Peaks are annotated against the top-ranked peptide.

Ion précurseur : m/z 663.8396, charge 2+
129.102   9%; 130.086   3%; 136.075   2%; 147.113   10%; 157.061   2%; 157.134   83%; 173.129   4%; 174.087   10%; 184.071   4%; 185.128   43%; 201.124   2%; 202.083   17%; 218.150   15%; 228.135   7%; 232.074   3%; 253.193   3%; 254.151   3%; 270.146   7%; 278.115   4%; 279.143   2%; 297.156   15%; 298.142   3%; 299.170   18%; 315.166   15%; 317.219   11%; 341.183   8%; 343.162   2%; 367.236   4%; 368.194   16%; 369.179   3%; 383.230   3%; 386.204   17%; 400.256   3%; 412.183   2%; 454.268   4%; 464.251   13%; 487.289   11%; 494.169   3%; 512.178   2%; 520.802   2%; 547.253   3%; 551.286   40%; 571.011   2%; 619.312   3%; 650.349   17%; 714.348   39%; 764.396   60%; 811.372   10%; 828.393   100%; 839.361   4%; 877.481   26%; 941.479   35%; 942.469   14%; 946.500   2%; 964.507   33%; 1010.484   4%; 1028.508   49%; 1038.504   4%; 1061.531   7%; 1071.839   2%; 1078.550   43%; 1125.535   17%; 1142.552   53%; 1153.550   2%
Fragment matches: y1 +K at 147.113 | y2 +A at 218.150 | y3 +V at 317.219 | y4 +M[Oxidation] at 464.251 | y5 +S at 551.286 | y6 +Y at 714.348 | y7 +N at 828.393 | y8 +L at 941.479 | y9 +S at 1028.508 | y10 +N at 1142.552 | b2 +AL at 185.128 | b3 +N at 299.170 | b4 +S at 386.204 | y1-H2O at 129.102 | y1-NH3 at 130.086 | y2-NH3 at 201.124 | y4-CH4SO at 400.256 | y5-CH4SO at 487.289 | y6-CH4SO at 650.349 | y7-CH4SO at 764.396 | y7-NH3 at 811.372 | y8-CH4SO at 877.481 | y9-CH4SO at 964.507 | y10-CH4SO at 1078.550 | y10-NH3 at 1125.535 | y11-H2O^2+ at 619.312 | b4-H2O at 368.194 | b4-NH3 at 369.179 | a2 at 157.134 | int(NS-CO) at 174.087 | int(NS-H2O) at 184.071 | int(NS) at 202.083 | int(LN) at 228.135 | int(NY) at 278.115 | int(LNS-H2O) at 297.156 | int(LNS) at 315.166 | int(NYSM[Oxidation]) at 512.178 | imm Y at 136.075
Plausible peptides: {"ALNSLNYSM[Oxidation]VAK": 0.99}
Molecular formula: C57H95N15O19S
Calculated monoisotopic mass: 1325.6649 Da
Precursor mass error: -0.2 ppm
Matched intensity: 90%
From protein: 3-hydroxyisobutyryl-CoA hydrolase, mitochondrial (LOC113501448, A0A7E5WCM0)
Stretches of unproven order: A1-L2

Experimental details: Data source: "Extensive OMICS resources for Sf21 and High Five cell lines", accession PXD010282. Species in the dataset: Spodoptera frugiperda and Trichoplusia ni. Recorded for this sample: strain: High Five; material: cells; extract: tryptic peptides, high pH reversed-phase prefractionated; method: MaxQuant Andromeda peak list, HCD FTMS. The proteins underwent trypsin digestion. The peak lists were processed by MaxQuant, which moves fragments of known charge to their 1+ m/z.